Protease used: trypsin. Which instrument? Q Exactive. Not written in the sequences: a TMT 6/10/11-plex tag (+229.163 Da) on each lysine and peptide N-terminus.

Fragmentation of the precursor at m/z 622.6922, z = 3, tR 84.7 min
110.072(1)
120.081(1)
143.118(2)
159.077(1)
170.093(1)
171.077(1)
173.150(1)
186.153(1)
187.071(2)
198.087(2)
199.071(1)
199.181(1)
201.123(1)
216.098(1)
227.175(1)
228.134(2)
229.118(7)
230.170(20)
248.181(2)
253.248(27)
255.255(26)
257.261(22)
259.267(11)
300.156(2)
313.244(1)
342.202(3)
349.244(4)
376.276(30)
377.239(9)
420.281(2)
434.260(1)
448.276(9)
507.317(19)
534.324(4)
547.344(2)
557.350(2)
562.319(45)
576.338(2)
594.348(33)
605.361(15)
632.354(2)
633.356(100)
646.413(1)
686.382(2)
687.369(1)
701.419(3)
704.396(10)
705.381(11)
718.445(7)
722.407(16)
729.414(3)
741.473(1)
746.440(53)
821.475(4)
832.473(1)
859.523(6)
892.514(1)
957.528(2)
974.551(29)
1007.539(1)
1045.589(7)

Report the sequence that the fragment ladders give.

Neutral precursor mass: 1865.055 Da, from m/z 622.6922 at charge 3+.

y ions read from the C-terminal end; the starting point is water plus a proton (19.018):
y1 376.276: +357.258 = K(+229.16)
y2 507.317: +131.041 = M
y3 594.348: +87.031 = S
y4 722.407: +128.059 = Q
y5 821.475: +99.068 = V
y6 892.514: +71.039 = A
y7 1007.539: +115.025 = D
From the end of the y ladder to the whole peptide (MH+): 858.52 = unidentified residues

b series, read from the N-terminus, beginning at a proton (1.007):
b1 377.239: +376.232 = F with the terminal +229.16
b2 448.276: +71.037 = A
b3 562.319: +114.043 = N
b4 633.356: +71.037 = A
b5 746.440: +113.084 = L/I
b6 859.523: +113.083 = L/I
b7 974.551: +115.028 = D
b8 1045.589: +71.038 = A

The peptide comes out as FANALLDAVQSMK, calculated mass 1865.049 Da. The steps do not tell L from I, so the letters chosen there are not shown by the ladders.

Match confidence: confident, 99%
What each peak is: 633.356: b4, 746.440: b5, 562.319: b3, 594.348: y3, 376.276: y1, 974.551: b7, 230.170: intact tag, 507.317: y2, 722.407: y4, 605.361: a4, 705.381: y4-NH3, 704.396: y4-H2O, 448.276: b2, 377.239: b1, 229.118: internal LD, 1045.589: b8, 718.445: a5, 859.523: b6, 821.475: y5, 534.324: a3, 349.244: a1, 729.414: b5-NH3, 342.202: internal LLD, 300.156: internal LDA, 198.087: internal QS-H2O, 420.281: a2, 187.071: internal DA, 957.528: b7-NH3, 228.134: internal VQ, 576.338: y3-H2O, 227.175: internal LL, 159.077: internal DA-CO, 199.181: internal LL-CO, 201.123: internal LD-CO, 120.081: immonium F, 1007.539: y7, 216.098: internal QS, 892.514: y6